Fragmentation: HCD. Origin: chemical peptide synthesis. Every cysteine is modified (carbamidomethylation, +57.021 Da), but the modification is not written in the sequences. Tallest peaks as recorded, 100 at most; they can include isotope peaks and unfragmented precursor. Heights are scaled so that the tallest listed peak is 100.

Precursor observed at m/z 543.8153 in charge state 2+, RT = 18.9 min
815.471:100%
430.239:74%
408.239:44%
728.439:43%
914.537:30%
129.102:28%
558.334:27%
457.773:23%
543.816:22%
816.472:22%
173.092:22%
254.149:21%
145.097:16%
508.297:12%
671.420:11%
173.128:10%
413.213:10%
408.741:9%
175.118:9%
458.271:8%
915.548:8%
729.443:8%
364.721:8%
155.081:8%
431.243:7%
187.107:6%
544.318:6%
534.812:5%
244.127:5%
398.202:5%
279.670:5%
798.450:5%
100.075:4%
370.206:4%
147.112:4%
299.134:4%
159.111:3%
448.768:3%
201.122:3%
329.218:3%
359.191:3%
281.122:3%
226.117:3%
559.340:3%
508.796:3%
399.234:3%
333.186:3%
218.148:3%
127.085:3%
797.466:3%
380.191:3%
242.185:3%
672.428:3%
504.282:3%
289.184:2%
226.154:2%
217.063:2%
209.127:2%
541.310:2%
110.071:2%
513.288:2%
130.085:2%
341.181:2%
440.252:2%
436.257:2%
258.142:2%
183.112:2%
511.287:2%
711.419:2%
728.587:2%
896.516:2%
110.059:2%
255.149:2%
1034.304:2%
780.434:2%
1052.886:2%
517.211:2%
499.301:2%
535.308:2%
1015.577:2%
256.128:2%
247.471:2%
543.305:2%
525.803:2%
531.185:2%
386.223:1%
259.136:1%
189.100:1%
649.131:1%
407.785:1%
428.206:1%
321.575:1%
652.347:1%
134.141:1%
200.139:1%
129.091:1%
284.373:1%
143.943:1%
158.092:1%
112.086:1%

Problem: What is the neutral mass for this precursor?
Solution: The expression (m/z − 1.00728) × 2 evaluates to 1085.616 Da.

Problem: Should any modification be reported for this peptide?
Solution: No, there is none to report.

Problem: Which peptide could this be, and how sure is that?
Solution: ATVSGLKPGTR (0.99)

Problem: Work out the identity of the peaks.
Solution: y1 at 175.12 | y3 at 333.19 | y4 at 430.24 | y5 at 558.33 | y5^2 at 279.67 | y6 at 671.42 | y7 at 728.44 | y7^2 at 364.72 | y8 at 815.47 | y8^2 at 408.24 | y9 at 914.54 | y9^2 at 457.77 | y10 at 1015.58 | y10^2 at 508.30 | b2 at 173.09 | b4 at 359.19 | y1-NH3 at 158.09 | y2-NH3 at 259.14 | y4-NH3 at 413.21 | y5-NH3 at 541.31 | y7-NH3 at 711.42 | y8-H2O at 797.47 | y8-NH3 at 798.45 | y8-H2O^2 at 399.23 | y9-H2O^2 at 448.77 | b2-H2O at 155.08 | b3-H2O at 254.15 | b4-H2O at 341.18 | b5-H2O at 398.20 | b6-H2O at 511.29 | a2 at 145.10 | parent-H2O^2 at 534.81 | parent^2 at 543.82 | internal VS-CO at 159.11 | internal TV-CO at 173.13 | internal TV-H2O at 183.11 | internal VS at 187.11 | internal TV at 201.12 | internal VSG-H2O at 226.12 | internal KP at 226.15 | internal LK at 242.19 | internal VSG at 244.13 | internal PGT at 256.13 | internal SGL at 258.14 | immonium R-NH3 at 112.09 | y8^2 13C at 408.74 | y4 13C at 431.24 | y9^2 13C at 458.27 | y10^2 13C at 508.80 | parent^2 13C at 544.32 | y5 13C at 559.34 | y6 13C at 672.43 | y7 13C at 729.44 | y8 13C at 816.47 | y9 13C at 915.55